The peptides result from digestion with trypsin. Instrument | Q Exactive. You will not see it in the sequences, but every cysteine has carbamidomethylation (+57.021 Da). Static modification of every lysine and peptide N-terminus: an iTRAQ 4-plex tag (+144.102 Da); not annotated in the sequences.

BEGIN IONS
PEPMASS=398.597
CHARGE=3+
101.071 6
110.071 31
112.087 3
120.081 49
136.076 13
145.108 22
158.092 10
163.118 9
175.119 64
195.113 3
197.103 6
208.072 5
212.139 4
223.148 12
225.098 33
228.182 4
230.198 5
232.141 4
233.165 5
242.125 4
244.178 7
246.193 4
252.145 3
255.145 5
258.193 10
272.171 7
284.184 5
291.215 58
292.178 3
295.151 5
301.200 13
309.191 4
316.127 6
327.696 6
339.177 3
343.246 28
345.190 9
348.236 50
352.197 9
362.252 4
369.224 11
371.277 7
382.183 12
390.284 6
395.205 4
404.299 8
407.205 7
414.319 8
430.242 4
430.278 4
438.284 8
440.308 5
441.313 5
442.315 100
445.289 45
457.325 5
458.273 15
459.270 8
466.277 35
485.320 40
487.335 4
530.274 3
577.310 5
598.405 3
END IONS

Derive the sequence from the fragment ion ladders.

The precursor appears at m/z 398.597 with charge 3+; its neutral mass is 1192.769 Da.

Start at 19.018 (water plus a proton) and follow the y series from the C-terminus:
y1 291.215: +272.197 = K(+144.10)
y2 348.236: +57.021 = G
y3 445.289: +97.053 = P
Interval from the last y ion to the full peptide (MH+): 748.49 = an unresolved gap

For the b series, read from the N-terminus and start from a proton (1.007):
b1 244.178: +243.171 = V with the terminal +144.10
b2 343.246: +99.068 = V
b3 442.315: +99.069 = V

Given the precursor mass, the b ion at 442.315 and the y ion at 445.289 break bonds that are 307.18 apart: an unresolved gap

Partial sequence: VVV[307.18 Da]PGK.

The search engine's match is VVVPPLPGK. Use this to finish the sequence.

Gap 307.18 -> PPL (307.190)
Its calculated mass is 1192.779 Da, and the precursor gives 1192.769.

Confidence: 0.90
Annotation:
145.108	intact tag
223.148	y3(2+)
244.178	b1
291.215	y1
343.246	b2
348.236	y2
414.319	a3
442.315	b3
445.289	y3